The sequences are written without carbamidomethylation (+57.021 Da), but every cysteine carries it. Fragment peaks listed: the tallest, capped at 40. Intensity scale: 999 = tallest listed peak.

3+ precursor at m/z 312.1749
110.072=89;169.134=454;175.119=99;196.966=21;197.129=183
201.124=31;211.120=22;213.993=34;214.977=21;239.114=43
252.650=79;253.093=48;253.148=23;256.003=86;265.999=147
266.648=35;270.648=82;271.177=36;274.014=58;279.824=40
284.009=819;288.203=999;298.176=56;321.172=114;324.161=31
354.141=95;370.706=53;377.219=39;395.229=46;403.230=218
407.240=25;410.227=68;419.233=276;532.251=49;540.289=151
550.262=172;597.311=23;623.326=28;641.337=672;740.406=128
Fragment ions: 175.12 -> y1; 288.20 -> y2; 403.23 -> y3; 540.29 -> y4; 270.65 -> y4²⁺; 641.34 -> y5; 321.17 -> y5²⁺; 740.41 -> y6; 370.71 -> y6²⁺; 419.23 -> y7²⁺; 279.82 -> y7³⁺; 395.23 -> b4; 266.65 -> b5²⁺; 324.16 -> b6²⁺; 271.18 -> y2-NH3; 623.33 -> y5-H2O; 410.23 -> y7-H2O²⁺; 377.22 -> b4-H2O; 169.13 -> PV-CO internal; 197.13 -> PV internal; 201.12 -> VT internal; 211.12 -> TH-CO internal; 239.11 -> TH internal; 253.09 -> HD internal; 298.18 -> PVT internal; 354.14 -> THD internal; 550.26 -> PVTHD internal; 110.07 -> imm H
Peptide: PPVTHDLR (prob. 99%)
Modifications: none
Chemical formula: C41H67N13O12
Theoretical neutral mass: 933.5032 Da
Bond coverage: 7 of 7
Source protein: DnaJ homolog subfamily B member 1 (DNAJB1, P25685)
Protein positions: 162-169
Neutral mass: 933.503 Da
Order not fixed by the main ion series: none

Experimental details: In terms of species, the sample is from Homo sapiens. Fragmentation by HCD.